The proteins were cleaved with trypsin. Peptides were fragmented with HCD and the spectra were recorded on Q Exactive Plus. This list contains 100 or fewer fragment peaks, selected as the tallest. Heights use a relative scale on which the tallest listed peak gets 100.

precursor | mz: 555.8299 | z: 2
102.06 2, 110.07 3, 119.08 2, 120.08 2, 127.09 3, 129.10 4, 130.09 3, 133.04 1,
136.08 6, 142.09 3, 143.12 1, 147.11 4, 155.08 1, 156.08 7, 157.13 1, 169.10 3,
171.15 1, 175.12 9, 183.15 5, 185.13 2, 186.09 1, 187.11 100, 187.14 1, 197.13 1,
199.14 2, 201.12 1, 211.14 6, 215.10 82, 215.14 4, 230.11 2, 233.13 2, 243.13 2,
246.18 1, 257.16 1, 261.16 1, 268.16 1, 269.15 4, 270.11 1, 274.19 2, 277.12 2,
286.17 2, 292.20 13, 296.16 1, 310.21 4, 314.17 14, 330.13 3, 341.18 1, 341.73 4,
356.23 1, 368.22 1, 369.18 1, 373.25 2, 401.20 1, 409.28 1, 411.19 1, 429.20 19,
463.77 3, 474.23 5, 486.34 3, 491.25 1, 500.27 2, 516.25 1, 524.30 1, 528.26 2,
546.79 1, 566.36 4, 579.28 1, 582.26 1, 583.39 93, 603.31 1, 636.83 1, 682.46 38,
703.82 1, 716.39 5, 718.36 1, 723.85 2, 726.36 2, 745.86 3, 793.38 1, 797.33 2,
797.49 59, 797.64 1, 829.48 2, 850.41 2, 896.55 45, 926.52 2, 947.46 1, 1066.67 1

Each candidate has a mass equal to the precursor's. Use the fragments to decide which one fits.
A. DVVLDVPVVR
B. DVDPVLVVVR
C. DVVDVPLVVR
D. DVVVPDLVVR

Chosen: C (DVVDVPLVVR). The number of matched b and y ions is 7 for A, 6 for B, 13 for C and 8 for D.

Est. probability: 99%
Peak annotations:
int. VV-CO: 171.15
y1: 175.12
int. PL-CO: 183.15
a2: 187.11
int. VP: 197.13
int. VV: 199.14
int. PL: 211.14
b2: 215.10
y2-NH3: 257.16
y2: 274.19
a3: 286.17
y5 2+: 292.20
b3-H2O: 296.16
int. VPL: 310.21
b3: 314.17
y6 2+: 341.73
y3-NH3: 356.23
y3: 373.25
a4: 401.20
int. VPLV: 409.28
b4-H2O: 411.19
b4: 429.20
y4: 486.34
y5-NH3: 566.36
y5: 583.39
y6: 682.46
y7: 797.49
y8: 896.55